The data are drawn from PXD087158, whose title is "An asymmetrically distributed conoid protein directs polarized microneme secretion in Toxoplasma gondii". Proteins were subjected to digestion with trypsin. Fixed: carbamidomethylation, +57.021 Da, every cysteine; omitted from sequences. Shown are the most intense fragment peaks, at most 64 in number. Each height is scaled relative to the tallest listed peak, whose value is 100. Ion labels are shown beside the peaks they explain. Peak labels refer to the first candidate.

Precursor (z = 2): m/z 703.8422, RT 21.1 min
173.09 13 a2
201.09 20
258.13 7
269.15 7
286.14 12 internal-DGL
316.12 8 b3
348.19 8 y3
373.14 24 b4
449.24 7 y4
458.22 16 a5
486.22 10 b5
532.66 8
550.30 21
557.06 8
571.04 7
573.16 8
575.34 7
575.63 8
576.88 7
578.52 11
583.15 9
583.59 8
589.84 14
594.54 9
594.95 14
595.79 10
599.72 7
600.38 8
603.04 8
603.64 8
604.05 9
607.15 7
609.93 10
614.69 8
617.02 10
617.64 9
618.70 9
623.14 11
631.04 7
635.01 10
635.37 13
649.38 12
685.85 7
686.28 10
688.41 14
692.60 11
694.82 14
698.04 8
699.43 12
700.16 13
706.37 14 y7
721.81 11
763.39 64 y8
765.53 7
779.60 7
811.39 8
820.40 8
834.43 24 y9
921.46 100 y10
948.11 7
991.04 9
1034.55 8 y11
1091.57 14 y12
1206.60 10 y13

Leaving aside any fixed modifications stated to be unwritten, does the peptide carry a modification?
No, none to report.

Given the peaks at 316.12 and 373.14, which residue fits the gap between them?
The residue matching the gap of 57.02 is glycine (G), residue mass 57.02.

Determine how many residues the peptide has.
Its length is 15 residues.

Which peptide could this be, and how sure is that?
AEDGLSAGGVTTNSK
Certainty: 0.99

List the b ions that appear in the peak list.
b3, b4 and b5.

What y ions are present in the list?
y3, y4, y7, y8, y9, y10, y11, y12 and y13.